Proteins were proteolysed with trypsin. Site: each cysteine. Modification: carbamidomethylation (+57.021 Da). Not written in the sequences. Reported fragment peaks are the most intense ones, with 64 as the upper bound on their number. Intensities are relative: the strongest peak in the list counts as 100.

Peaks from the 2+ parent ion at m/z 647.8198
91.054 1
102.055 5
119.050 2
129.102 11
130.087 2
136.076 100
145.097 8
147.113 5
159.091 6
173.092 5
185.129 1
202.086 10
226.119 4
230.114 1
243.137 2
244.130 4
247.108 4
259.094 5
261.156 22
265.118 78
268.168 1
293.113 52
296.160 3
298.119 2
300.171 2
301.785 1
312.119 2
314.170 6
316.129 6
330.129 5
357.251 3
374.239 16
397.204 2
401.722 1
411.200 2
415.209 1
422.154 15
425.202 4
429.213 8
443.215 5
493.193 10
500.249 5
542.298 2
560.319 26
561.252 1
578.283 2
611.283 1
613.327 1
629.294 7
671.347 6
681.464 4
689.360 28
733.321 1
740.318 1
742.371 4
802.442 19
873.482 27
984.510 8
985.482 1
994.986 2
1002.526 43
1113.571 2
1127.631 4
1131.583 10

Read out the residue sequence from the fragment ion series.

The precursor ion (m/z 647.8198, charge 2+) has a neutral mass of 1293.625 Da.

The y series is read from the C-terminus and starts from water plus a proton (19.018):
y1 147.113: +128.095 = K
y2 261.156: +114.043 = N
y3 374.239: +113.083 = L/I
y4 560.319: +186.080 = W
y5 689.360: +129.041 = E
y6 802.442: +113.082 = L/I
y7 873.482: +71.040 = A
y8 1002.526: +129.044 = E
Step from the last y ion to MH+: 292.11 = a gap that may be E + Y (this step gives no order)

The b ladder begins at 1.007 (a proton) and is read from the N-terminus:
b2 293.113: +292.106 = a gap that may be E + Y (this step gives no order)
b3 422.154: +129.041 = E
b4 493.193: +71.039 = A

The steps fix [gap 292.106]EALEWLNK, where a mass stands for residues that they leave open. Any L could be I.

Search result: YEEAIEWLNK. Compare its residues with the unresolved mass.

292.106: YE, 292.106 by calculation
The peptide's calculated mass is 1293.624 Da.

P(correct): 0.99
What each peak is:
immonium E 102.055
y1-H2O 129.102
y1-NH3 130.087
immonium Y 136.076
y1 147.113
immonium W 159.091
internal-AI 185.129
y2-NH3 244.130
internal-EE 259.094
y2 261.156
a2 265.118
b2 293.113
internal-EAI-H2O 296.160
internal-EW-H2O 298.119
internal-WL 300.171
internal-EEA-H2O 312.119
internal-EAI 314.170
internal-EW 316.129
internal-EEA 330.129
y3 374.239
y6 2+ 401.722
internal-IEW-H2O 411.200
b3 422.154
internal-IEW 429.213
internal-EEAI 443.215
b4 493.193
internal-AIEW 500.249
internal-IEWL 542.298
y4 560.319
y5-H2O 671.347
y5 689.360
y6 802.442
y7 873.482
y8-H2O 984.510
y8 1002.526